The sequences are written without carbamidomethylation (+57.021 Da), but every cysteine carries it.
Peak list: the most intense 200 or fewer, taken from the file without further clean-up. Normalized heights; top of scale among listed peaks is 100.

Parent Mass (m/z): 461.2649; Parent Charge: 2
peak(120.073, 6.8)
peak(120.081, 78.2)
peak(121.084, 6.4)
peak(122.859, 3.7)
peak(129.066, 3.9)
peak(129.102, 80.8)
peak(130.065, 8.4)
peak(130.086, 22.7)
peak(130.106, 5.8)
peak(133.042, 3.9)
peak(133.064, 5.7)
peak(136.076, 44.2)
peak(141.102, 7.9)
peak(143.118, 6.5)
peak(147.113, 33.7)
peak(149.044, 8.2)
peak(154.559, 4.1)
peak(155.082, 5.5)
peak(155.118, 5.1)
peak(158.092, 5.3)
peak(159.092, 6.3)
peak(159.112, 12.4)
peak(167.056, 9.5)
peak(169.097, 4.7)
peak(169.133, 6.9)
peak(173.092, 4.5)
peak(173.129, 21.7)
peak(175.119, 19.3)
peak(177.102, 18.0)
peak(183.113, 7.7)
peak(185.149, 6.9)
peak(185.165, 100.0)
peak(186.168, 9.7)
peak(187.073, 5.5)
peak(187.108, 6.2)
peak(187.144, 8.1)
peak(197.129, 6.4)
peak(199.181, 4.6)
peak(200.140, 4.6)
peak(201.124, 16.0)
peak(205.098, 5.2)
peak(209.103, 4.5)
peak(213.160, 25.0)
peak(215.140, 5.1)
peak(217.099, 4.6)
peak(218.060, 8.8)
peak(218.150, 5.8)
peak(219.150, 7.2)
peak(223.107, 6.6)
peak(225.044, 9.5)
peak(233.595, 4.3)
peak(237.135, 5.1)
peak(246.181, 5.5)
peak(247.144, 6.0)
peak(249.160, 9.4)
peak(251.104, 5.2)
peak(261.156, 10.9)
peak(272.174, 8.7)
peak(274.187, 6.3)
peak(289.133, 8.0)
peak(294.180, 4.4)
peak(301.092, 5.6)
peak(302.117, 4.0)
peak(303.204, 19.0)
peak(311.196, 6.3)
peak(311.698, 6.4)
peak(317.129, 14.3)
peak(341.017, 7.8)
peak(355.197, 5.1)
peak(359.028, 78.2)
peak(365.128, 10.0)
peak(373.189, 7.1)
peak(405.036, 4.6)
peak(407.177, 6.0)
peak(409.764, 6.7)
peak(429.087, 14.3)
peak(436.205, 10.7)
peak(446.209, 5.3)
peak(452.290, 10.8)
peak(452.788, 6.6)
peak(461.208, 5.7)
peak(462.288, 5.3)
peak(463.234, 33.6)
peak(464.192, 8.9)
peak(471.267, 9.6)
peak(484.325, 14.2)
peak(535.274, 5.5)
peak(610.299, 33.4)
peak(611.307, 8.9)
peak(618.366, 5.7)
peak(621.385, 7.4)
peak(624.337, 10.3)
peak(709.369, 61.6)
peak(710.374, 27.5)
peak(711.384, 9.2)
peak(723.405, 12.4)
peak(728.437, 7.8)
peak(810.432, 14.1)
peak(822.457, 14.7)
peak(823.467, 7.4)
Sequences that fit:
1. VIVFCGVK | almost certain, 99%
Chemical formula: C43H72N10O10S
Mass error: -0.1 ppm
Precursor neutral mass: 920.515 Da
Peak labels: 185.165: a2 | 129.102: y1-H2O | 120.081: immonium F | 709.369: y6 | 147.113: y1 | 463.234: y4 | 610.299: y5 | 710.374: y6 M+1 | 213.160: b2 | 130.086: y1-NH3 | 303.204: y3 | 822.457: y7 | 317.129: int. CGV | 365.128: int. FCG | 186.168: a2 M+1 | 611.307: y5 M+1 | 823.467: y7 M+1 | 121.084: immonium F M+1 | 407.177: int. VFC | 130.106: y1-H2O M+1 | 246.181: y2 | 446.209: y4-NH3 | 133.042: immonium C(cam)

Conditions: Cell pellets lysed by bead beating in TEAB/NaDOC/B-PER, TCA precipitation, reduction, alkylation, trypsin digestion, HLB SPE; nanoLC C18 (EASY-nLC 1200) with Q Exactive Plus Orbitrap, DDA top 10, label-free quantification. Experimental condition: organism: Clostridium kluyveri-dominated enrichment culture; material: cell pellet; medium: mineral medium. Digestion protease: trypsin. The spectra were recorded with HCD fragmentation.